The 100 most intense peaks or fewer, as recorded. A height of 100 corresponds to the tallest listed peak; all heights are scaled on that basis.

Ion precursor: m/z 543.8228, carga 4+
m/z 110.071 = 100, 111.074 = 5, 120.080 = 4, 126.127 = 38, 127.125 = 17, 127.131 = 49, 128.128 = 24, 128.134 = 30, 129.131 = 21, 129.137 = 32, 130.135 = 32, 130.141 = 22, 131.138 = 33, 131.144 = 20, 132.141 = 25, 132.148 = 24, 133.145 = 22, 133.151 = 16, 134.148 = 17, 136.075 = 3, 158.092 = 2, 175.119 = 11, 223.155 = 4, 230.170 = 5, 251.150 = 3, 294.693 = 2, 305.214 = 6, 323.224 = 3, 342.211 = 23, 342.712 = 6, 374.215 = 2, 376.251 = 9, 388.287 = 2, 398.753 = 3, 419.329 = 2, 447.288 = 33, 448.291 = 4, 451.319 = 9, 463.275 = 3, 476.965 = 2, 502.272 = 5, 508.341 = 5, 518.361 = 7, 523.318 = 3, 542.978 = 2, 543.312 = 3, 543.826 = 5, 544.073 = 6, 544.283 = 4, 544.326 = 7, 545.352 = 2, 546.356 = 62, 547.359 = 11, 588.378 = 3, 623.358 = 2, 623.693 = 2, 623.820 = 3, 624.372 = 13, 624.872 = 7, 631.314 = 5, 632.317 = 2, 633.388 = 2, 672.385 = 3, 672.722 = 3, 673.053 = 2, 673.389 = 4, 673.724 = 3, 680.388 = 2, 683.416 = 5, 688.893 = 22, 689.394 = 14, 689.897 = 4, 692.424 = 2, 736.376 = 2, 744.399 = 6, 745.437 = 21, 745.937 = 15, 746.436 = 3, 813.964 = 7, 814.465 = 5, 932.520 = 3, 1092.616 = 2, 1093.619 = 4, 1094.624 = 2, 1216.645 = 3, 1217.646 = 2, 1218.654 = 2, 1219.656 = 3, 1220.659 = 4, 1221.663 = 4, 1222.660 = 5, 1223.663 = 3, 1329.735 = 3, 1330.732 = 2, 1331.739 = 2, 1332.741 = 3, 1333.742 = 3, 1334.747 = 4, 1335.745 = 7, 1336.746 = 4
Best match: no peptide assigned

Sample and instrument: Species of origin: Homo sapiens. The peptides come from proteins digested with trypsin. Instrument: Orbitrap Exploris 480; fragmentation: HCD.